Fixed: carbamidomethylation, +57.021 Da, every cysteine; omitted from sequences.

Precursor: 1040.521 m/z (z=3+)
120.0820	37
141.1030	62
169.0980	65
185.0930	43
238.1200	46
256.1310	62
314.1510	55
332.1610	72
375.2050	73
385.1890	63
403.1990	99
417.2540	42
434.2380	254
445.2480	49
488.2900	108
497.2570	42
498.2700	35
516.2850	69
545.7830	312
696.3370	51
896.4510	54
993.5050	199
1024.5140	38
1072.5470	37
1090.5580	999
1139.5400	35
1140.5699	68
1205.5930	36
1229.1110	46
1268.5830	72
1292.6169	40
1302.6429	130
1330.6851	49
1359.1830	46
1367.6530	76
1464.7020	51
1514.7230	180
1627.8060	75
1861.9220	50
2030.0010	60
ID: APSFIFVEDRPAPLDATSDPPSLFDGTTR (prob. 0.99)
Modifications: none | Molecular formula: C140H211N35O46 | Measured neutral mass: 3118.541 Da | Residues the ladder does not order: A1-P2, V7-A12, P13-D15, A16-T17, S22-L23, F24-D25, G26-R29
Identified fragments: 434.2380: y4 | 696.3370: y6 | 896.4510: y8 | 993.5050: y9 | 497.2570: y9(2+) | 1090.5580: y10 | 545.7830: y10(2+) | 1205.5930: y11 | 1292.6169: y12 | 1464.7020: y14 | 1229.1110: y23(2+) | 1302.6429: y24(2+) | 1359.1830: y25(2+) | 169.0980: b2 | 256.1310: b3 | 403.1990: b4 | 516.2850: b5 | 1330.6851: b12 | 2030.0010: b19 | 1072.5470: y10-H2O | 238.1200: b3-H2O | 385.1890: b4-H2O | 498.2700: b5-H2O | 141.1030: a2 | 375.2050: a4 | 488.2900: a5 | 185.0930: int PS | 314.1510: int PSF-H2O | 332.1610: int PSF | 445.2480: int PSFI | 120.0820: imm(F)

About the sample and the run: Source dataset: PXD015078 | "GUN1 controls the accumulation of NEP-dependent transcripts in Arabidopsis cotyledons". The sample derives from Arabidopsis thaliana. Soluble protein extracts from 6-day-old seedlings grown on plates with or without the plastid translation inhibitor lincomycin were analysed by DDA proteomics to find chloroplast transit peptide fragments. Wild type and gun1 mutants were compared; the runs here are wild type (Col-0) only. Sample conditions: strain: Col-0; genotype: wild type; material: seedlings (cotyledons); treatment: lincomycin; time: 6 days after sowing; extract: soluble protein fraction. The digestion used trypsin. MS instrument: Q Exactive.